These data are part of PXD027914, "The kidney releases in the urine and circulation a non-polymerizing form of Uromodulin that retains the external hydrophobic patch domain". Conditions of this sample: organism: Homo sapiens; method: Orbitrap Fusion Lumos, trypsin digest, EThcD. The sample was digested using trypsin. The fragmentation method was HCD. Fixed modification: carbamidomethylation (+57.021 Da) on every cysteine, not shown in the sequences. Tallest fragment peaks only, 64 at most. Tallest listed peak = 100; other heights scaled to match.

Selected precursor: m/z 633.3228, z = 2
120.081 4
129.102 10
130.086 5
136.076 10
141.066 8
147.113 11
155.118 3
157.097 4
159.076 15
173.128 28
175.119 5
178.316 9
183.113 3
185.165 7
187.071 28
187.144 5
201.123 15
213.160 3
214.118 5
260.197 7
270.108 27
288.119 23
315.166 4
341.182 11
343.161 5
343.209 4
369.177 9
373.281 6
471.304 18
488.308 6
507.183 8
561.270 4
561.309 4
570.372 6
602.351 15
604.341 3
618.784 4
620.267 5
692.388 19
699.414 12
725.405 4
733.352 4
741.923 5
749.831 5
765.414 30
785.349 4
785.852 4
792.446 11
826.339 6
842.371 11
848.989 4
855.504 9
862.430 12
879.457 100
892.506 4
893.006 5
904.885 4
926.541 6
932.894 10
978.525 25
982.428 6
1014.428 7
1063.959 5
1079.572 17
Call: GETVNYNDLLK
Confidence: secure, 99%
Close rivals: none in contention
Molecular formula: C55H88N14O20 | Calculated monoisotopic mass: 1264.6299 Da | Matched intensity: 63% | Backbone bonds with an ion: 9 of 10 | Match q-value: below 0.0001 | Measured neutral mass: 1264.631 Da
Interpreted peaks:
m/z 129.10: y1-H2O
m/z 130.09: y1-NH3
m/z 136.08: Y immonium
m/z 147.11: y1
m/z 159.08: a2
m/z 173.13: TV-CO internal
m/z 183.11: TV-H2O internal
m/z 187.07: b2
m/z 201.12: TV internal
m/z 214.12: VN internal
m/z 260.20: y2
m/z 270.11: b3-H2O
m/z 288.12: b3
m/z 315.17: TVN internal
m/z 343.16: NDL internal
m/z 369.18: b4-H2O
m/z 373.28: y3
m/z 488.31: y4
m/z 507.18: NYND internal
m/z 602.35: y5
m/z 765.41: y6
m/z 862.43: y7-NH3
m/z 879.46: y7
m/z 978.53: y8
m/z 1079.57: y9